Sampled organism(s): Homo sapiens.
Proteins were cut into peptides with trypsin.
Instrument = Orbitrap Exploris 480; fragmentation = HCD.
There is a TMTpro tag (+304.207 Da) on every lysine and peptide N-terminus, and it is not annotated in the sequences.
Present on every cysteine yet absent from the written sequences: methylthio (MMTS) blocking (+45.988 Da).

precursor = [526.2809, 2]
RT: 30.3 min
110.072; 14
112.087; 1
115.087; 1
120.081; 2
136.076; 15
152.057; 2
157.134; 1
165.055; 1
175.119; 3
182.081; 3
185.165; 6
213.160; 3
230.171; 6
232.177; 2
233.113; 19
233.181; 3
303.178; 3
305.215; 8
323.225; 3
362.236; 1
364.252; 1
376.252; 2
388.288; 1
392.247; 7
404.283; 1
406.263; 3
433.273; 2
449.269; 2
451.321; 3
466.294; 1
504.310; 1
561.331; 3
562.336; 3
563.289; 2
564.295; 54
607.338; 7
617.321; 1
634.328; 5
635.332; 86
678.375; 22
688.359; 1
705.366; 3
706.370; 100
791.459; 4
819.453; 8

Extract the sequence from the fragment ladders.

Neutral precursor mass: 1050.547 Da, from m/z 526.2809 at charge 2+.

b ions, from the N-terminus, starting at a proton (1.007):
b1 392.247: +391.240 = S with the terminal +304.21
b2 449.269: +57.022 = G
b3 564.295: +115.026 = D
b4 635.332: +71.037 = A
b5 706.370: +71.038 = A
b6 819.453: +113.083 = L/I
Last b ion to MH+ minus water: 214.09 = a gap that may be D + V (this step gives no order)

Putting the steps together: SGDAAL(214.09 Da). This is not a full sequence. I and L are not distinguished.

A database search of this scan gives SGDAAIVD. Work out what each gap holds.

214.09 Da is VD, whose residues add up to 214.095.
Calculated mass 1050.552 Da; observed 1050.547 Da.

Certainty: almost certain
Explained peaks: int IV-CO 185.17 | int IV 213.16 | y2 233.11 | intact tag 305.22 | a1 364.25 | b1 392.25 | b2 449.27 | b3 564.30 | a4 607.34 | b4-H2O 617.32 | b4 635.33 | a5 678.38 | b5-H2O 688.36 | b5 706.37 | a6 791.46 | b6 819.45